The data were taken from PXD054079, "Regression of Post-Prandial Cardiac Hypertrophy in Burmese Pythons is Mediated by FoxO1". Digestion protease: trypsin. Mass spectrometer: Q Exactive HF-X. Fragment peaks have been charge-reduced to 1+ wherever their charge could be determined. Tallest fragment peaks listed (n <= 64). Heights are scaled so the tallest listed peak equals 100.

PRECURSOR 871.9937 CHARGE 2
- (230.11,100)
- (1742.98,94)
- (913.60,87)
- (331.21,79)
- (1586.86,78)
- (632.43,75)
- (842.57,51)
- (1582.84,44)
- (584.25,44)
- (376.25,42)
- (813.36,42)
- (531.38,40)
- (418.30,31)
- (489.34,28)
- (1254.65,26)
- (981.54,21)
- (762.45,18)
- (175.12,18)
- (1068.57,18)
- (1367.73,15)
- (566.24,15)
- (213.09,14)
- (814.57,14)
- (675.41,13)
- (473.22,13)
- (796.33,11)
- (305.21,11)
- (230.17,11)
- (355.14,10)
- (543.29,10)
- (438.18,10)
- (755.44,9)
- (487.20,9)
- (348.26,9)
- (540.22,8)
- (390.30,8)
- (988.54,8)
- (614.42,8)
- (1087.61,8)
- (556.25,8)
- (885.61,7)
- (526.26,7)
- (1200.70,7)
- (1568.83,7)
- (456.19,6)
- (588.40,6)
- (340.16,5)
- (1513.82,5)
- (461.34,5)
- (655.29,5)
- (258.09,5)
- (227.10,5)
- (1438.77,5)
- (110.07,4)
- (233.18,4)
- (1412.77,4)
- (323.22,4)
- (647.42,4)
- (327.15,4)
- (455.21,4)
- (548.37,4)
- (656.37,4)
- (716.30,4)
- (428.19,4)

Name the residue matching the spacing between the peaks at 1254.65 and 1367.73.
gap=113.08; residue=leucine or isoleucine (L/I); residue mass=113.08

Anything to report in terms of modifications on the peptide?
Yes. On the peptide: a TMTpro tag on the N-terminus.

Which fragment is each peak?
1742.98,precursor
331.21,y3
376.25,b1
489.34,b2
1254.65,y11
981.54,y9
762.45,b4
175.12,y1
1068.57,y10
1367.73,y12
675.41,b3
305.21,whole tag
543.29,y5
755.44,y7
348.26,a1
988.54,b6
1087.61,b7
526.26,y5-NH3
1200.70,b8
461.34,a2
1412.77,b10
647.42,a3
656.37,y6

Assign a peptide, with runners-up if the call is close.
{"[+304.2071]-AIWSPEVLPDGVR": 0.99}

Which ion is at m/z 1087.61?
The annotation at m/z 1087.61 is b7, which stands for the first 7 residues (AIWSPEV), charge 1+.

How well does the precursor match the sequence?
Expected m/z 871.9917; deviation +2.3 ppm.

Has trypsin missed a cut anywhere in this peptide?
The peptide contains none.

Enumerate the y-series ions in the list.
y1, y3, y5, y6, y7, y9, y10, y11 and y12.